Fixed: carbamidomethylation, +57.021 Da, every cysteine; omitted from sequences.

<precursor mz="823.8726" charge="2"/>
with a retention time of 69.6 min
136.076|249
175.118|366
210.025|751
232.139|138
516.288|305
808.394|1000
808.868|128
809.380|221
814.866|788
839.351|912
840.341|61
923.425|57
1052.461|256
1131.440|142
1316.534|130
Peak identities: 136.076 imm Y | 175.118 y_1 | 232.139 y_2 | 516.288 y_5 | 808.394 y_7 | 814.866 parent-H2O²⁺ | 839.351 b_7 | 923.425 y_8 | 1052.461 y_9 | 1316.534 b_11
Match: SSYTREDYENAVGR (99%)
Chemical formula: C68H103N21O27; Theoretical neutral mass: 1645.7332 Da; Explained intensity: 76%; Protein's organism: Pseudomonas putida; Stretches of unproven order: S1-R5, Y8-E9, N10-A11

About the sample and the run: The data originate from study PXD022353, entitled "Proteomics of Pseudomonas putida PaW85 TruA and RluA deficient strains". Sample organism: Pseudomonas putida KT2440. Experimental condition: strain: PaW85 (KT2440 isogenic); material: whole cells; genotype: wild type; medium: M9 glucose + casamino acids; time: mid-log phase. Cleaved with trypsin. MS instrument: LTQ Orbitrap XL.